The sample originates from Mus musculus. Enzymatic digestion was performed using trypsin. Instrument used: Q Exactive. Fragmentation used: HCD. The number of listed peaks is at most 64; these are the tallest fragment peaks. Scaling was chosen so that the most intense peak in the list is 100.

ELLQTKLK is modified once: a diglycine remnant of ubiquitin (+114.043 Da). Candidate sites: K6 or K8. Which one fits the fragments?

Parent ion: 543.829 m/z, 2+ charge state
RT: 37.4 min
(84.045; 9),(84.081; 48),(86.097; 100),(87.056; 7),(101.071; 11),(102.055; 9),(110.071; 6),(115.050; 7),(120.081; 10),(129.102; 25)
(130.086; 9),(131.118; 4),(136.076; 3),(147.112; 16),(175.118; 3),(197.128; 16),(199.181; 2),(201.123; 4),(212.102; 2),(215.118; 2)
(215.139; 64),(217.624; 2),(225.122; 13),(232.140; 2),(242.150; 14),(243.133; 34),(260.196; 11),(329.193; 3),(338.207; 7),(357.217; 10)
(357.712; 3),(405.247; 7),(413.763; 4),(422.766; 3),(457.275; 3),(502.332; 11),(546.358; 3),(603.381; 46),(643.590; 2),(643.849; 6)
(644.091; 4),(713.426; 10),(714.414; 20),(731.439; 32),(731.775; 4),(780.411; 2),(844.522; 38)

So it is K6: ELLQTK(gg)LK. y1+ at 147.112 and y2+ at 260.196 can be matched with the modification on K6, but not with it on K8.

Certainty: firm
Ion assignments: 84.045: E-H2O immonium; 84.081: K-NH3 immonium; 86.097: L/I immonium; 101.071: Q immonium; 102.055: a1+; 129.102: y1-H2O+; 130.086: y1-NH3+; 147.112: y1+; 215.139: a2+; 225.122: b2-H2O+; 242.150: internal LQ; 243.133: b2+; 260.196: y2+; 338.207: b3-H2O+; 357.217: y5-H2O++; 357.712: y5-NH3++; 413.763: y6-H2O++; 422.766: y6++; 457.275: internal TK(gg)L; 502.332: y3+; 603.381: y4+; 713.426: y5-H2O+; 714.414: y5-NH3+; 731.439: y5+; 844.522: y6+